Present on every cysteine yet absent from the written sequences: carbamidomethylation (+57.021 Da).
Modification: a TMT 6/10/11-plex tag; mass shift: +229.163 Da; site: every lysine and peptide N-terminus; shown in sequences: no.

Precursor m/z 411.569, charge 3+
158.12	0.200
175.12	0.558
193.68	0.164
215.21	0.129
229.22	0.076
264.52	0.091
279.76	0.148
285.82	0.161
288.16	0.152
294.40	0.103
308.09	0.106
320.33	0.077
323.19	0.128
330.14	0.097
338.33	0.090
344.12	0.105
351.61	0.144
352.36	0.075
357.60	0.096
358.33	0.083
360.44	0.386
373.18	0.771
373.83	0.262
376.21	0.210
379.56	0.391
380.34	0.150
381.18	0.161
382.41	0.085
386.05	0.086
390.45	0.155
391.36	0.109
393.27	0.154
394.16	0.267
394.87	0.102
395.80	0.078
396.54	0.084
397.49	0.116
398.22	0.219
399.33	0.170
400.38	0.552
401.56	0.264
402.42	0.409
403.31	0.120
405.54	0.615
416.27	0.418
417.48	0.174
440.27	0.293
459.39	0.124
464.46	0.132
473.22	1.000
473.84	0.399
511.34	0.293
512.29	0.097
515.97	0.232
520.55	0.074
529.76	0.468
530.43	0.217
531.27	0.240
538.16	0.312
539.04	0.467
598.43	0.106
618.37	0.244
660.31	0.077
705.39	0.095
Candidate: RAASSDQLR (firm)
Modifications: only the fixed ones
Elemental formula: C47[13C]4H90N17[15N]O17
Matched intensity: 40%
Backbone bonds with an ion: 8 of 8
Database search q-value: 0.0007
Protein: Tight junction protein 2 (TJP2, Q9UDY2)
Location: 975-983
Labelled peaks:
m/z 175.12: y1+
m/z 193.68: b1++
m/z 229.22: b2++
m/z 288.16: y2+
m/z 351.61: b5++
m/z 358.33: a1+
m/z 398.22: y3-H2O+
m/z 400.38: b6-H2O++
m/z 405.54: precursor-H2O+++
m/z 416.27: y3+
m/z 440.27: b2-NH3+
m/z 473.22: b7++
m/z 511.34: b3-NH3+
m/z 512.29: b3-NH3+ isotope
m/z 529.76: b8++
m/z 531.27: y4+
m/z 618.37: y5+
m/z 705.39: y6+

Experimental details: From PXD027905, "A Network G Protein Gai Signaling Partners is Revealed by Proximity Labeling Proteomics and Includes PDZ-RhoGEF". Species: Homo sapiens. Digestion was done with trypsin. Fragment spectra were generated by CID and measured on Orbitrap Fusion. The fragment scans are low resolution (about ±0.5 m/z).